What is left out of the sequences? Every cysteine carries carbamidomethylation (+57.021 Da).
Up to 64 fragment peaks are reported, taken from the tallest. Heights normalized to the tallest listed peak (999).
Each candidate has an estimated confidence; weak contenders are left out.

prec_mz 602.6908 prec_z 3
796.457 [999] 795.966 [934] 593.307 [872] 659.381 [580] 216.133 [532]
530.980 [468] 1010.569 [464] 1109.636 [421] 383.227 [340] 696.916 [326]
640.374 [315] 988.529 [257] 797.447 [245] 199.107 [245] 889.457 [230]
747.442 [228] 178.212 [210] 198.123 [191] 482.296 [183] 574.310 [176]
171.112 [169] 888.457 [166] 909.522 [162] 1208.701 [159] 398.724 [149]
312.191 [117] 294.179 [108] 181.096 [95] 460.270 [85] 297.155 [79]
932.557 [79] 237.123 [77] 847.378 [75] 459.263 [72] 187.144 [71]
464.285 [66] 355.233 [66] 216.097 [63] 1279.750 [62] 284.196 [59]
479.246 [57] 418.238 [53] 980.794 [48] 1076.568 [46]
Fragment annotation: {"418.238": "y4", "659.381": "y7", "398.724": "y8++", "909.522": "y9", "1010.569": "y10", "1109.636": "y11", "1208.701": "y12", "1279.750": "y13", "640.374": "y13++", "696.916": "y14++", "747.442": "y15++", "795.966": "y16++", "530.980": "y16+++", "216.133": "b2", "198.123": "b2-H2O", "199.107": "b2-NH3", "171.112": "int(AV)", "284.196": "int(IAV)", "294.179": "int(PTI-H2O)", "312.191": "int(PTI)", "383.227": "int(PTIA)", "482.296": "int(PTIAV)"}
Sequences that fit:
1) SKPTIAVVTLHGAIVSGR: 0.99
Modifications: none
Calculated mass: 1805.0523 Da
Mass error: -1.0 ppm
Backbone bonds with an ion: 11 of 17
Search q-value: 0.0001
Protein's organism: Mycolicibacterium smegmatis
Observed mass: 1805.051 Da
Order not fixed by the main ion series: S1-K2, G12-I14, V15-R18

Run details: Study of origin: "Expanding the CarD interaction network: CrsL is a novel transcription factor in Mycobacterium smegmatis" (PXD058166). This one is from Mycolicibacterium smegmatis. Experimental condition: material: cells; genotype: ApeB-FLAG; treatment: anhydrotetracycline induction; dose: 10 ng/mL anhydrotetracycline; time: stationary phase (24 h); medium: Middlebrook 7H9 with 0.2% glycerol and 0.05% Tween 80; extract: anti-FLAG immunoprecipitation eluate. Protease for the digest: trypsin. Peptides were fragmented with HCD and the spectra were recorded on Orbitrap Fusion Lumos.